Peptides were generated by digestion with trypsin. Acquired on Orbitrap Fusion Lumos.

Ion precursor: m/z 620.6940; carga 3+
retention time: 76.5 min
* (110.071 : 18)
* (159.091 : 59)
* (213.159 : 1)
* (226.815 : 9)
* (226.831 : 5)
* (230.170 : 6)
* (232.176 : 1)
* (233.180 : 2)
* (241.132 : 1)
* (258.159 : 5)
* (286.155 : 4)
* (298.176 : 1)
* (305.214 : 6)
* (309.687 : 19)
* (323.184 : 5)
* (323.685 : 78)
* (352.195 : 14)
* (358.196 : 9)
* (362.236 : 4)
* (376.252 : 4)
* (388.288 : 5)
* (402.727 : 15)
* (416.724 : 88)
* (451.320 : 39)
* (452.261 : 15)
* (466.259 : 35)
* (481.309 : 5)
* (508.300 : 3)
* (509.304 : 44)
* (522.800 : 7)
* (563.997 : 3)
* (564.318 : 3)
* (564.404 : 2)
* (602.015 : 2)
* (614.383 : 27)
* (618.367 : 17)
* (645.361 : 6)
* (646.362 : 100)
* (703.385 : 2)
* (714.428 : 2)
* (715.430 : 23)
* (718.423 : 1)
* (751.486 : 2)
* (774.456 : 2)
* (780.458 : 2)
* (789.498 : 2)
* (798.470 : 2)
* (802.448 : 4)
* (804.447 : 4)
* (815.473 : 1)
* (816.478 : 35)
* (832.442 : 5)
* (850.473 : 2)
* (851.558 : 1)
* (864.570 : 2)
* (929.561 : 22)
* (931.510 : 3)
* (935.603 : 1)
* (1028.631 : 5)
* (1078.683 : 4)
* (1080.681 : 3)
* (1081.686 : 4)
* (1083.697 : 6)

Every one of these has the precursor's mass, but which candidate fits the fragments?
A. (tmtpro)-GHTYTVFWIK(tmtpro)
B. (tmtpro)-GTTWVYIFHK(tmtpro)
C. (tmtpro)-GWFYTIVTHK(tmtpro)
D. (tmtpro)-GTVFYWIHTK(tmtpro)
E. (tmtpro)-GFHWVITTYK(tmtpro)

E, (tmtpro)-GFHWVITTYK(tmtpro). Per candidate, the matched b and y ions number 3 for A, 2 for B, 2 for C, 2 for D and 15 for E.

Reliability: 0.99
Peaks accounted for:
646.36	b3
416.72	b4++
323.69	b3++
159.09	immonium W
509.30	b2
451.32	y1
816.48	y4
466.26	b5++
614.38	y2
715.43	y3
929.56	y5
110.07	immonium H
618.37	a3
522.80	b6++
305.21	intact tag
1028.63	y6
481.31	a2
832.44	b4
258.16	internal WV-CO
362.24	b1
804.45	a4
286.16	internal WV
931.51	b5
564.32	b7-H2O++
798.47	y4-H2O
213.16	internal VI